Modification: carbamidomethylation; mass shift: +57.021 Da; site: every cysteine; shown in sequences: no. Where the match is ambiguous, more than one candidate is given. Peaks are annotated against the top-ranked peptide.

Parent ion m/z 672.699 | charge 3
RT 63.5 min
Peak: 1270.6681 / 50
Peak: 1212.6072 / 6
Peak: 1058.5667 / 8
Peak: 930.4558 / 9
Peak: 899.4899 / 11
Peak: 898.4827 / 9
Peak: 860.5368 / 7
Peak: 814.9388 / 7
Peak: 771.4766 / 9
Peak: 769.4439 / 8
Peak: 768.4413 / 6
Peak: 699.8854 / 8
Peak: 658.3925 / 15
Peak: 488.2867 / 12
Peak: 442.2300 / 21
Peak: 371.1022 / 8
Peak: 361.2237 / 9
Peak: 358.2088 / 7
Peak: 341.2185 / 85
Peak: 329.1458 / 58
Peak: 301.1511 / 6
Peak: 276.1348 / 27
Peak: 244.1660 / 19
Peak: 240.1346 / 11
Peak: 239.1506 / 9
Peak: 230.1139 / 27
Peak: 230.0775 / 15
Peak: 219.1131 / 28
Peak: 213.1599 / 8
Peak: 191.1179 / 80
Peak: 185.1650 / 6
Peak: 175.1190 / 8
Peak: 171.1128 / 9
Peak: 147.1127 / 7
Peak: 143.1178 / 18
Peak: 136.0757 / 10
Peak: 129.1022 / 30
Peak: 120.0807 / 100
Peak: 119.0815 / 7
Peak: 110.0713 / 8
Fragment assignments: {"120.0807": "immonium F", "129.1022": "y1-H2O", "147.1127": "y1", "171.1128": "y3²⁺", "191.1179": "a2", "219.1131": "b2", "230.1139": "TQ internal", "244.1660": "y2", "276.1348": "b3", "341.2185": "y3", "358.2088": "TQK internal", "488.2867": "y4", "658.3925": "y6", "699.8854": "y13²⁺", "771.4766": "y7", "899.4899": "y17²⁺", "1270.6681": "y12"}
Peptide call: AFGITQKPDASELGLFPPK (high)
Modifications: none; Formula: C94H146N22O27; Calculated monoisotopic mass: 2015.0728 Da; Share of listed intensity explained: 67%; Bonds covered: 10 of 18; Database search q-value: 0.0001; From protein: Iron-sulfur cluster carrier protein (GQ588_01685, A0A857DFI4); Neutral mass: 2015.075 Da

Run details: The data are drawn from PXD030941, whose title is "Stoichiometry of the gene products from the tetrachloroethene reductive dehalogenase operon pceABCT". Taxon: Dehalobacter restrictus. The proteins underwent trypsin digestion. Recorded with HCD fragmentation (instrument: Orbitrap Exploris 480).